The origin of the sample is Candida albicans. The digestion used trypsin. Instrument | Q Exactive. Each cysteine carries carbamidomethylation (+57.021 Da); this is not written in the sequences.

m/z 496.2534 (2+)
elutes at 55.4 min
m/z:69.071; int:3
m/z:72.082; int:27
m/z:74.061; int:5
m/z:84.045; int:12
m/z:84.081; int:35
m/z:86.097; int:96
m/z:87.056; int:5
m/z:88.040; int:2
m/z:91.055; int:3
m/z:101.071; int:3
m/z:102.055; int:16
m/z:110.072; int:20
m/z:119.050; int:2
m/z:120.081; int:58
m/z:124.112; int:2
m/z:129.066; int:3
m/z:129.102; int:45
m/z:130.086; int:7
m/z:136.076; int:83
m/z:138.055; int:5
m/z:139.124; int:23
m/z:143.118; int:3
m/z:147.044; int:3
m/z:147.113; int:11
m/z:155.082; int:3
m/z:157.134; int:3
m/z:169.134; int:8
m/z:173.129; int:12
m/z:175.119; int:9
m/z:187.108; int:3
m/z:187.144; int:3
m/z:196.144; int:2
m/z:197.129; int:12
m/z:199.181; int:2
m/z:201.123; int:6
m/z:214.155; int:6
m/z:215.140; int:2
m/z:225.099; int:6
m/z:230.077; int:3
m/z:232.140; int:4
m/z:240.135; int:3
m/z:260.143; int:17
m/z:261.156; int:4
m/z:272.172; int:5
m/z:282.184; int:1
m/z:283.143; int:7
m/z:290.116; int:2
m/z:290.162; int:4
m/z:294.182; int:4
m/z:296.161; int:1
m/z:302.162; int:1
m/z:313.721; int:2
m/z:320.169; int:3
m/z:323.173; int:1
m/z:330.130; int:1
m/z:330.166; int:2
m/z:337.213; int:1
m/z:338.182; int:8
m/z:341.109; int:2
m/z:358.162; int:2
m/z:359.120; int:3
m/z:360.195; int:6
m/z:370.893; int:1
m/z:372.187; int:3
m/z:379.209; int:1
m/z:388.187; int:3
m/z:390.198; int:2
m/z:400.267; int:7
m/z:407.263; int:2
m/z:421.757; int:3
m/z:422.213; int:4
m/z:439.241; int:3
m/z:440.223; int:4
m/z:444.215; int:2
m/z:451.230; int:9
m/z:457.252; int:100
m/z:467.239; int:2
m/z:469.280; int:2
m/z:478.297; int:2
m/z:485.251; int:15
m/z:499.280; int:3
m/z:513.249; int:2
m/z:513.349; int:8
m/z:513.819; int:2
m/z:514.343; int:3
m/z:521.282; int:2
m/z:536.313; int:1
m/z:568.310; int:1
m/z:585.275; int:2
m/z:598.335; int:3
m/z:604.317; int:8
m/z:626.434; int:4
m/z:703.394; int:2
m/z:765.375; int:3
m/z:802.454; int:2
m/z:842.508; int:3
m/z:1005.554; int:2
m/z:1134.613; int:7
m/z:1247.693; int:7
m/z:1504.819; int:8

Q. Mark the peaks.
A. 84.045 (a1), 86.097 (immonium L/I), 101.071 (immonium Q), 120.081 (immonium F), 136.076 (immonium Y), 175.119 (y1), 197.129 (a2), 232.140 (y2), 360.195 (y3), 388.187 (b3), 439.241 (y4-H2O), 440.223 (y4-NH3), 457.252 (y4), 604.317 (y5)

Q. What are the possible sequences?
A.
- [Gln->pyro-Glu]-QIYFPQGR (0.95)
Looks chimeric with: QIAM[Oxidation]ALSEILKPR (3+, m/z 495.95): 272.172 (y2), 400.267 (y3), 513.349 (y4), 626.434 (y5), 842.508 (y7)